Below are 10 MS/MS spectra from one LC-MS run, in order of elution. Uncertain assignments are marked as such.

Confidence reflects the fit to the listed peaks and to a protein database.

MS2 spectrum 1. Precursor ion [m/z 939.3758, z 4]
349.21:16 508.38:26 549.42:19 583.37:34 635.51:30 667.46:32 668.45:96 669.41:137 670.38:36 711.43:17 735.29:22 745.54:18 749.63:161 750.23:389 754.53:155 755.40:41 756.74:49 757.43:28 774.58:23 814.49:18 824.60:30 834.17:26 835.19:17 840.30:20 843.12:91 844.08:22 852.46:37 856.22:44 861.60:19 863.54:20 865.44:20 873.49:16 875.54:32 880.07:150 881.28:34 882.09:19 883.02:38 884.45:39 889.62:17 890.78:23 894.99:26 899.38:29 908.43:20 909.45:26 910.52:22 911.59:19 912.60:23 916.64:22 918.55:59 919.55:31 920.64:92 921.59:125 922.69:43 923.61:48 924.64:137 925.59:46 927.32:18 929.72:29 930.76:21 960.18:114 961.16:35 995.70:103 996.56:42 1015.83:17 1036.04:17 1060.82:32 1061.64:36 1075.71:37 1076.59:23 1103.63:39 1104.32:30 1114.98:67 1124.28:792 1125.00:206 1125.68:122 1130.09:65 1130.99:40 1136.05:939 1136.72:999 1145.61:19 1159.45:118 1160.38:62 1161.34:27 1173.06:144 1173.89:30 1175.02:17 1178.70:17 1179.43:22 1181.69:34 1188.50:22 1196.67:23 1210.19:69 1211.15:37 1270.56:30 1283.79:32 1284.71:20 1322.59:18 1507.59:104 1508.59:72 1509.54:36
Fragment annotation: 668.45 -> b12^2 | 749.63 -> y20^3 | 754.53 -> b14^2 | 843.12 -> y15^2 | 918.55 -> b17^2 | 924.64 -> y16^2 | 960.18 -> y17^2 | 995.70 -> y18^2 | 1124.28 -> y20^2 | 1136.05 -> y31^3 | 1181.69 -> y21^2 | 1188.50 -> b11 | 1196.67 -> y10 | 1210.19 -> y22^2 | 1507.59 -> b14 | 1508.59 -> b14 13C
Ranking:
1. GYQPGAHTC(cam)SEM(ox)GDPC(cam)AAYGDC(cam)GVGEFC(cam)DDVAKR via the M+1 peak (98%)
Share of listed intensity explained: 39%; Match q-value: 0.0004; Order not shown by the fragments: G1-Q3, P4-E11, P15-C16, G20-V24, G25-R34

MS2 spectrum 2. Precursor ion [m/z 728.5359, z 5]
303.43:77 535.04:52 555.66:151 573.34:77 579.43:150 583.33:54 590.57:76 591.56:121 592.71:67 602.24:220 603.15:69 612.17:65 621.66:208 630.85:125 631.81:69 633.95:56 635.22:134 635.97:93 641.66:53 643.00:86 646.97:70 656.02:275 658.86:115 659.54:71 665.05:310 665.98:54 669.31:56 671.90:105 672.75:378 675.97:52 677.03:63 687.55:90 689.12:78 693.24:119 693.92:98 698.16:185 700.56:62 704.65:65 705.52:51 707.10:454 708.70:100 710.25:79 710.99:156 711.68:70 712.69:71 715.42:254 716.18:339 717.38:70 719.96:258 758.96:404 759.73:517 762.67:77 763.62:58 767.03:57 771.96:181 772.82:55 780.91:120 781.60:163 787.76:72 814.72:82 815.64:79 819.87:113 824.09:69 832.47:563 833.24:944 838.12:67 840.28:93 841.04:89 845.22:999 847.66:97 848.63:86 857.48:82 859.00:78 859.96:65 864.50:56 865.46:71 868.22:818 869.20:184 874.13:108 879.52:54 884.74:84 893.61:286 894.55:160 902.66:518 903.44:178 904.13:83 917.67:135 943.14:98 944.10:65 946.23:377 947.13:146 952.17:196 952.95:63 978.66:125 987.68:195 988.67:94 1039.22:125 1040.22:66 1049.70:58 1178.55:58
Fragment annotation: 671.90 -> y13^2 | 693.24 -> y20^3 | 715.42 -> y14^2 | 758.96 -> y15^2 | 780.91 -> b14^2 | 832.47 -> y16^2 | 865.46 -> b8 | 868.22 -> y17^2 | 874.13 -> b15^2 | 902.66 -> b16^2 | 917.67 -> y18^2 | 946.23 -> y19^2 | 952.17 -> b17^2 | 978.66 -> b18-H2O^2 | 987.68 -> b18^2 | 1039.22 -> y20^2
Ranking:
1. TC(cam)TQTMAADHTDQVWGVAFSSTGSHLASVGDDKR via the M+2 peak (98%)
Share of listed intensity explained: 27%; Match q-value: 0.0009; Order not shown by the fragments: T1-A8, D9-V14, T22-R34

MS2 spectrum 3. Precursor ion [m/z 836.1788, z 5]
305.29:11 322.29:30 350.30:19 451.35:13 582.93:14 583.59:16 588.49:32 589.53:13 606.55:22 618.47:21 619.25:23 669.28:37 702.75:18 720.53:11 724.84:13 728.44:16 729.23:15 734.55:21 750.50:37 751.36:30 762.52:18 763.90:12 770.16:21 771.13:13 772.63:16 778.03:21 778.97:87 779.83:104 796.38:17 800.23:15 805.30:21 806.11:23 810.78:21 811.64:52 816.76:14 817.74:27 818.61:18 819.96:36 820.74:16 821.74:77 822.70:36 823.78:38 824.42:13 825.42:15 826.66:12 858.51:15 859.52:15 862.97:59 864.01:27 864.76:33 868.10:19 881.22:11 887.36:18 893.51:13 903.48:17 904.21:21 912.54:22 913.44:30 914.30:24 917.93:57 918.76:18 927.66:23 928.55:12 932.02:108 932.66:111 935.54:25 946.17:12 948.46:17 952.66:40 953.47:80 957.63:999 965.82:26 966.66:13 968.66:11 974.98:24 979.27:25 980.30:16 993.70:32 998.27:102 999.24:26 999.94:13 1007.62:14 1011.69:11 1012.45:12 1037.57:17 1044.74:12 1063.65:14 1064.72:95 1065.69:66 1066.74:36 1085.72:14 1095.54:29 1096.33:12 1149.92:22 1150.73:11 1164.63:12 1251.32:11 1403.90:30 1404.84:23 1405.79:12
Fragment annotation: 322.29 -> a2 | 618.47 -> y11^2 | 750.50 -> y13^2 | 778.97 -> y14^2 | 913.44 -> y17^2 | 935.54 -> y7 | 979.27 -> y18^2 | 998.27 -> b27-H2O^3 | 1064.72 -> b18-H2O^2
Ranking:
1. WYTGGYYSSNTC(cam)GTC(cam)HNHAMVAVGYTATGANPHWLIR via the M+3 peak (95%)
Share of listed intensity explained: 12%; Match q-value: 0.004; Order not shown by the fragments: W1-A19, V21-V23, Y25-T26, A27-A30, N31-R37

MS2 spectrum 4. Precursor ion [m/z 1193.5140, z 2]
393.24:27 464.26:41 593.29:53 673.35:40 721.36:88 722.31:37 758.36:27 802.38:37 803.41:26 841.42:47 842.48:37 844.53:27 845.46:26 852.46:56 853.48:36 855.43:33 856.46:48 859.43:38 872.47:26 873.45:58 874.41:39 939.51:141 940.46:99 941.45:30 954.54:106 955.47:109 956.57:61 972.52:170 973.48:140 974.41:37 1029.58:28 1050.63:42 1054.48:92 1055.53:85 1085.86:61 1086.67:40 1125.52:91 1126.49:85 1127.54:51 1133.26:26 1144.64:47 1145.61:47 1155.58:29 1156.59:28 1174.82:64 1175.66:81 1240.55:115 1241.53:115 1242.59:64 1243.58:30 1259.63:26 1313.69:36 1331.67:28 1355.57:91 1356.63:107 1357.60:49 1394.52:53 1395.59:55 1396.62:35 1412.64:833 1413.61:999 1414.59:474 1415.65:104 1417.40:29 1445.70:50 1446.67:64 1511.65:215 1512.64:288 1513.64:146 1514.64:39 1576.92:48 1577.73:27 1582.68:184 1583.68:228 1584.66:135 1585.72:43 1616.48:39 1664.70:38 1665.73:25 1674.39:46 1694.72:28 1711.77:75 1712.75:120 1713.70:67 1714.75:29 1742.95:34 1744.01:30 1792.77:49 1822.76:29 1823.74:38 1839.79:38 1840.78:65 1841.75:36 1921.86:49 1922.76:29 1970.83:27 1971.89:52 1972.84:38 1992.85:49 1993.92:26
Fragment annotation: 393.24 -> y3 | 464.26 -> y4 | 593.29 -> y5 | 673.35 -> b6 | 721.36 -> y6 | 722.31 -> y6 13C | 802.38 -> b7 | 852.46 -> y7 | 853.48 -> y7 13C | 855.43 -> b8-H2O | 856.46 -> b8-NH3 | 873.45 -> b8 | 874.41 -> b8 13C | 939.51 -> y8 | 940.46 -> y8 13C | 954.54 -> b9-H2O | 955.47 -> b9-NH3 | 956.57 -> b9-NH3 13C | 972.52 -> b9 | 1029.58 -> b10 | 1054.48 -> y9 | 1125.52 -> y10 | 1144.64 -> b11 | 1240.55 -> y11 | 1259.63 -> b12 | 1313.69 -> b13-NH3 | 1355.57 -> y12 | 1394.52 -> y13-H2O | 1395.59 -> y13-NH3 | 1396.62 -> y13-NH3 13C | 1412.64 -> y13 | 1445.70 -> b14 | 1511.65 -> y14 | 1582.68 -> y15 | 1694.72 -> y16-NH3 | 1711.77 -> y16 | 1822.76 -> y17-NH3 | 1823.74 -> y17-NH3 13C | 1839.79 -> y17 | 1970.83 -> y18
Ranking:
1. LTAQMQEAVGDDADSMQEAMSR via the M+2 peak (95%)
Share of listed intensity explained: 41%; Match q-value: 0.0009; Order not shown by the fragments: L1-Q4, M20-R22

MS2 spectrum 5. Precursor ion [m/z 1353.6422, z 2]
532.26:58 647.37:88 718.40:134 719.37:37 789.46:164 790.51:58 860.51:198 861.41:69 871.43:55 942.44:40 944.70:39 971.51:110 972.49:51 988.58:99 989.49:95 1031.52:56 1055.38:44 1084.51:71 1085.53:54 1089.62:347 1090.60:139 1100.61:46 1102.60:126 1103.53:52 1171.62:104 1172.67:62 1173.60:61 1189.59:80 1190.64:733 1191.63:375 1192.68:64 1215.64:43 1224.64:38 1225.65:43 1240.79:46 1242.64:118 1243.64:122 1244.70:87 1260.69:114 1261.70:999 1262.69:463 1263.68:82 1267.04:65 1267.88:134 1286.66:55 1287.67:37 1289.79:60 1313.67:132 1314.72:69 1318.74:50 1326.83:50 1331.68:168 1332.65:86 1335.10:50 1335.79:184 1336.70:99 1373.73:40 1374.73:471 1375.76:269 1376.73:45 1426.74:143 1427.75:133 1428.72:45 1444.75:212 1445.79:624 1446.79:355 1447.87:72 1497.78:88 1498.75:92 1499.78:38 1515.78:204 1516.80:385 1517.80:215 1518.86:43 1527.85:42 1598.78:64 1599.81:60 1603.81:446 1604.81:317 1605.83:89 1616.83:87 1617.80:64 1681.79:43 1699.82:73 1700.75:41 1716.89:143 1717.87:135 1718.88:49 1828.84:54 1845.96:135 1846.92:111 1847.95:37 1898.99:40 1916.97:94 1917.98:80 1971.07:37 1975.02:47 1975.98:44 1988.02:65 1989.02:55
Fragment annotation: 532.26 -> y5 | 647.37 -> y6 | 718.40 -> y7 | 719.37 -> y7 13C | 789.46 -> y8 | 790.51 -> y8 13C | 860.51 -> y9 or b9 | 971.51 -> y10-NH3 or b10-H2O | 988.58 -> y10 | 989.49 -> b10 | 1084.51 -> b11-H2O | 1089.62 -> y11 | 1090.60 -> y11 13C | 1102.60 -> b11 | 1103.53 -> b11 13C | 1171.62 -> b12-H2O | 1189.59 -> b12 | 1190.64 -> y12 | 1191.63 -> y12 13C | 1242.64 -> b13-H2O | 1243.64 -> b13-NH3 or y13-H2O | 1260.69 -> b13 | 1261.70 -> y13 | 1262.69 -> y13 13C | 1313.67 -> b14-H2O | 1331.68 -> b14 | 1332.65 -> b14 13C | 1374.73 -> y14 | 1375.76 -> y14 13C | 1426.74 -> b15-H2O | 1444.75 -> b15 | 1445.79 -> y15 | 1446.79 -> y15 13C | 1497.78 -> b16-H2O | 1498.75 -> b16-NH3 | 1515.78 -> b16 | 1516.80 -> y16 | 1517.80 -> y16 13C | 1598.78 -> b17-H2O | 1603.81 -> y17 | 1604.81 -> y17 13C | 1616.83 -> b17 | 1617.80 -> b17 13C | 1716.89 -> y18 | 1845.96 -> y19 or b19 | 1898.99 -> b20-H2O | 1916.97 -> b20 | 1917.98 -> b20 13C | 1971.07 -> b21-NH3 | 1975.02 -> y20 | 1975.98 -> y20 13C | 1988.02 -> b21 | 1989.02 -> b21 13C
Ranking:
1. AAASAAQC(cam)EELSAALATTQAAADEQGAK via the M+1 peak (99%)
Share of listed intensity explained: 77%; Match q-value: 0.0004; Order not shown by the fragments: A1-C8, Q19-A20, E24-K28

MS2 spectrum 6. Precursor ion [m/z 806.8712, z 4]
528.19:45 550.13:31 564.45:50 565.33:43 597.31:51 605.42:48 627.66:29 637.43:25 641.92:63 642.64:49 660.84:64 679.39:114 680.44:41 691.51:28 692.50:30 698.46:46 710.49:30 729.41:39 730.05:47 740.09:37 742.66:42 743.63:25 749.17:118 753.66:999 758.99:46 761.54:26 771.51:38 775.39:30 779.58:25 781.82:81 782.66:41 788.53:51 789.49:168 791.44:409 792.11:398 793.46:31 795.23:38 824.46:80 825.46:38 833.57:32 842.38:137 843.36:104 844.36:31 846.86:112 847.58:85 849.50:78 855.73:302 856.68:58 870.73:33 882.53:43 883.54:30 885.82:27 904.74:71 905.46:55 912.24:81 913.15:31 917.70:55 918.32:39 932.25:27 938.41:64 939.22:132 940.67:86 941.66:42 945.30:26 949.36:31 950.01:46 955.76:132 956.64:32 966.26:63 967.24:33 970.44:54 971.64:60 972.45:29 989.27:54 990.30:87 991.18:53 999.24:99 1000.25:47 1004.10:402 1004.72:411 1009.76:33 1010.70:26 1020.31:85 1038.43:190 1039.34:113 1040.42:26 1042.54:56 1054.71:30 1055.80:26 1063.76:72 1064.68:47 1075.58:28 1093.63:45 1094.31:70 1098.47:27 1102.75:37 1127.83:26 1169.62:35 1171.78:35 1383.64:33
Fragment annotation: 564.45 -> y4 | 679.39 -> y5 | 680.44 -> y5 13C | 842.38 -> y6 | 940.67 -> b17-H2O^2 | 955.76 -> b8 | 956.64 -> b8 13C | 970.44 -> y7 | 999.24 -> b18^2 | 1020.31 -> y17^2 | 1098.47 -> y8
Ranking:
1. QQLDELPMMVHGVFNGTVEQQYDC(cam)TQR via the M+1 peak (75%)
2. QQLDELPMMVHGVFN(deam)GTVEQQYDC(cam)TQR (15%)

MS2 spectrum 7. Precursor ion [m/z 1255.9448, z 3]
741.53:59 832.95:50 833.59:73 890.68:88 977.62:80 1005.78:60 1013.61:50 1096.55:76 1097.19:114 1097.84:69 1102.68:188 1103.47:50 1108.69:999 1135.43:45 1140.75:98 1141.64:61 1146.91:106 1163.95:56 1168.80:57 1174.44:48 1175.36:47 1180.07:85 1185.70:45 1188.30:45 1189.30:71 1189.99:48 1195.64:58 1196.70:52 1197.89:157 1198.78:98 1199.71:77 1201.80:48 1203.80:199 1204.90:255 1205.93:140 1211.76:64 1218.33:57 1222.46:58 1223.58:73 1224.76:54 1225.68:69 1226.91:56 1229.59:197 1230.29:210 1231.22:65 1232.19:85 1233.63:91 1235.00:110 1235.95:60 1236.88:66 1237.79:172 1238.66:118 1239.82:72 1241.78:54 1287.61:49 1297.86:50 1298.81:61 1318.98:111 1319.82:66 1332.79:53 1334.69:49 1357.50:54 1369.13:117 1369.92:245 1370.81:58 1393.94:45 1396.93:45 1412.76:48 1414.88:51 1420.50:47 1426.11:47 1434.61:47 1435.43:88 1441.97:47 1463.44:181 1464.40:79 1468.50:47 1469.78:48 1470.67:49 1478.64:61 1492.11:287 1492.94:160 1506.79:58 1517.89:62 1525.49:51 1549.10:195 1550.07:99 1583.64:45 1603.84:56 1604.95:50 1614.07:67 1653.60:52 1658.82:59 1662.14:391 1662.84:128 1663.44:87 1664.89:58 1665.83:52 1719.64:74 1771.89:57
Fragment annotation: 890.68 -> y16^2 | 977.62 -> y9 | 1096.55 -> y19^2 | 1108.69 -> y30^3 | 1146.91 -> y31^3 | 1197.89 -> b33^3 | 1203.80 -> y11 | 1204.90 -> y21^2 | 1318.98 -> y23^2 | 1332.79 -> y12 | 1357.50 -> b13 | 1369.13 -> y24^2 | 1463.44 -> y26^2 | 1492.11 -> y27^2 | 1517.89 -> y14 | 1549.10 -> y28^2 | 1662.14 -> y30^2 | 1664.89 -> y15 | 1665.83 -> y15 13C
Ranking:
1. IDVDPENGGMTLDTDWIIDFGKEPEGPVLAHEVR via the M+1 peak (80%)
2. IDVDPEN(deam)GGMTLDTDWIIDFGKEPEGPVLAHEVR (5%)

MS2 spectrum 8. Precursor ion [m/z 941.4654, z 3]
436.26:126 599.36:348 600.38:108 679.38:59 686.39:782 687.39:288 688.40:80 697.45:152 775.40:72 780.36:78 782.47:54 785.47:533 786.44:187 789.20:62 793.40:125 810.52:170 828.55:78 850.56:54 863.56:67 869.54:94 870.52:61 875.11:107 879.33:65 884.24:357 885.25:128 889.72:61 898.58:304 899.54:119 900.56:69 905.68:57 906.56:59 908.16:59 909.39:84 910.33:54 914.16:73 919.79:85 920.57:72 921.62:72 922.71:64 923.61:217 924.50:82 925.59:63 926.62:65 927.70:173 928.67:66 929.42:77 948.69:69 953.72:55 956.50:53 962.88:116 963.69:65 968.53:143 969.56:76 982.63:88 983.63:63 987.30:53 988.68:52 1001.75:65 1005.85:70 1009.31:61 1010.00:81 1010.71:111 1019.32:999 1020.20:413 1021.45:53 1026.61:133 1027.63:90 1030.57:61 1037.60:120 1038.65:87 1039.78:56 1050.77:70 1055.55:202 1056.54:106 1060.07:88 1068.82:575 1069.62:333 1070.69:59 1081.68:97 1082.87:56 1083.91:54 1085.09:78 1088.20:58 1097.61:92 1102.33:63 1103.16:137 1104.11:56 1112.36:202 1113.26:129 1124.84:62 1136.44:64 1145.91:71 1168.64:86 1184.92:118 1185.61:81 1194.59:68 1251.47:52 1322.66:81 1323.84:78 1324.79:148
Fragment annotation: 436.26 -> y3 | 599.36 -> y4 | 600.38 -> y4 13C | 679.38 -> b6 | 686.39 -> y5 | 687.39 -> y5 13C | 780.36 -> b7 | 785.47 -> y6 | 786.44 -> y6 13C | 875.11 -> y15-H2O^2 | 884.24 -> y15^2 | 898.58 -> y7 | 899.54 -> y7 13C | 927.70 -> y16^2 | 968.53 -> b9 | 969.56 -> b9 13C | 1019.32 -> b19^2 | 1026.61 -> y8 | 1027.63 -> y8 13C | 1037.60 -> b10-H2O | 1038.65 -> b10-H2O 13C | 1055.55 -> b10 | 1056.54 -> b10 13C | 1068.82 -> b20^2 | 1097.61 -> y9 | 1103.16 -> b21-H2O^2 | 1112.36 -> b21^2 | 1322.66 -> b13 | 1323.84 -> b13 13C
Ranking:
1. LVGFDFTSTSPGLTDWAQLVSYNFR via the M+1 peak (98%)
Share of listed intensity explained: 52%; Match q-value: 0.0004; Order not shown by the fragments: L1-F6, S8-T9, P11-L13, T14-W16, N23-R25

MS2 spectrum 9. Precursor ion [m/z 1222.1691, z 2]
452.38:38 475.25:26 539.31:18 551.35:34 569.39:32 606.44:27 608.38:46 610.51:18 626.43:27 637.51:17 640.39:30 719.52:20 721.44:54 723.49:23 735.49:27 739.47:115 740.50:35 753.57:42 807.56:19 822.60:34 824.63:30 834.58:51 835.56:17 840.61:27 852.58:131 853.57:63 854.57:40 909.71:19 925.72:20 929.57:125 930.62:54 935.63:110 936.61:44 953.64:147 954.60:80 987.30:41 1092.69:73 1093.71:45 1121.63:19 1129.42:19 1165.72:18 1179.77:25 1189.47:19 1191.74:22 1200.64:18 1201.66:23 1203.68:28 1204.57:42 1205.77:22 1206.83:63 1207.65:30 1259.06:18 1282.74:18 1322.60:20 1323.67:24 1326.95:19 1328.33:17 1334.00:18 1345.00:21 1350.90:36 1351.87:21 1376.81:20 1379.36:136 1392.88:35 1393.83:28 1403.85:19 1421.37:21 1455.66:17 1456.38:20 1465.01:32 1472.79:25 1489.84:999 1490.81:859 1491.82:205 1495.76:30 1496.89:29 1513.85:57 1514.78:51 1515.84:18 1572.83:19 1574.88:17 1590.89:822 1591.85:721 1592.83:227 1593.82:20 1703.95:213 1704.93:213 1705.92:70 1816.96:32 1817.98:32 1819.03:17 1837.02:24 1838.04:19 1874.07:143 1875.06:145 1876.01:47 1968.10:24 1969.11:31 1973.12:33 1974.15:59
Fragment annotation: 452.38 -> b5-H2O | 475.25 -> y4 | 551.35 -> b6-H2O | 569.39 -> b6 | 606.44 -> y5 | 608.38 -> b7-H2O | 626.43 -> b7 | 721.44 -> b8-H2O | 739.47 -> b8 | 740.50 -> b8 13C | 824.63 -> a9 | 834.58 -> b9-H2O | 835.56 -> b9-H2O 13C | 852.58 -> b9 | 853.57 -> b9 13C | 925.72 -> a10 | 929.57 -> y8 | 930.62 -> y8 13C | 935.63 -> b10-H2O | 953.64 -> b10 | 954.60 -> b10 13C | 987.30 -> y17^2 | 1092.69 -> y9 | 1093.71 -> y9 13C | 1206.83 -> y10 | 1207.65 -> y10 13C | 1350.90 -> b13 | 1351.87 -> b13 13C | 1392.88 -> y11 | 1393.83 -> y11 13C | 1472.79 -> y12-NH3 | 1489.84 -> y12 | 1490.81 -> y12 13C | 1495.76 -> b14-H2O | 1513.85 -> b14 | 1514.78 -> b14 13C | 1572.83 -> y13-H2O | 1590.89 -> y13 | 1591.85 -> y13 13C | 1703.95 -> y14 | 1704.93 -> y14 13C | 1816.96 -> y15 | 1817.98 -> y15 13C | 1837.02 -> b17 | 1838.04 -> b17 13C | 1874.07 -> y16 | 1875.06 -> y16 13C | 1968.10 -> b18 | 1969.11 -> b18 13C | 1973.12 -> y17
Ranking:
1. EALGVVGLITPWNYPLLMAAWK via the M+1 peak (99%)
Share of listed intensity explained: 78%; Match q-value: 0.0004; Order not shown by the fragments: E1-V5, P15-L17, A19-K22

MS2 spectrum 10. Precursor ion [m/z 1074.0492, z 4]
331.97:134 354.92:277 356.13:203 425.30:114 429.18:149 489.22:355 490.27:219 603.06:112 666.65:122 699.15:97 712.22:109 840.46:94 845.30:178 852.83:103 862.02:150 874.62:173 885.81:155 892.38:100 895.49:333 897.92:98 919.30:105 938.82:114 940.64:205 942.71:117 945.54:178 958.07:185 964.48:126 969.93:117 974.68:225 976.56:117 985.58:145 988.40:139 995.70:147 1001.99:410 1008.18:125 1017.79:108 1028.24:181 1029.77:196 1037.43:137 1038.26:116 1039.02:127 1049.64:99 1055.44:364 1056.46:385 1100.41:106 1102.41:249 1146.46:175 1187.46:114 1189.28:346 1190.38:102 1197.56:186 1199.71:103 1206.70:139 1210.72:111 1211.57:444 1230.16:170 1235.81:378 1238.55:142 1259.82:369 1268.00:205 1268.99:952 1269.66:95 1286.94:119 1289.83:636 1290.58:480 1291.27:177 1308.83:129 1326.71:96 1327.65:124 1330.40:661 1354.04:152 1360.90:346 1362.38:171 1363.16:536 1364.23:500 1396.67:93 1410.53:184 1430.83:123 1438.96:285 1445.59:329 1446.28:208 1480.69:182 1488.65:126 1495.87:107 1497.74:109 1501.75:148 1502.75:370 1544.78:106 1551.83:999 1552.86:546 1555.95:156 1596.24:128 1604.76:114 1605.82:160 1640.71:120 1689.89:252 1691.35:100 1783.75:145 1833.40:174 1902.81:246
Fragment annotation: 425.30 -> b4 | 489.22 -> y4 | 712.22 -> y7-H2O | 845.30 -> y8 | 1102.41 -> y10 | 1189.28 -> y11 | 1190.38 -> y11 13C | 1210.72 -> b11 | 1238.55 -> y23^2 or b23^2 | 1330.40 -> y25^2 | 1445.59 -> b27^2 | 1488.65 -> b13 | 1501.75 -> b28^2
Ranking:
1. VIVLPEDAFLLDYAAIAFHGDFGEDVAIVSQEDAAVWVGK via the M+3 peak (90%)
Share of listed intensity explained: 14%; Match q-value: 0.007; Order not shown by the fragments: V1-L4, P5-L11, D12-Y13, I16-A27, Q31-E32, D33-V36, W37-K40

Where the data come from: Sample organism: Chlamydomonas reinhardtii. Sample conditions: run type: fraction series; material: whole cells; fraction: 50. The protease here was trypsin. Fragmentation technique: CID. The fragment scans are low resolution (about ±0.5 m/z).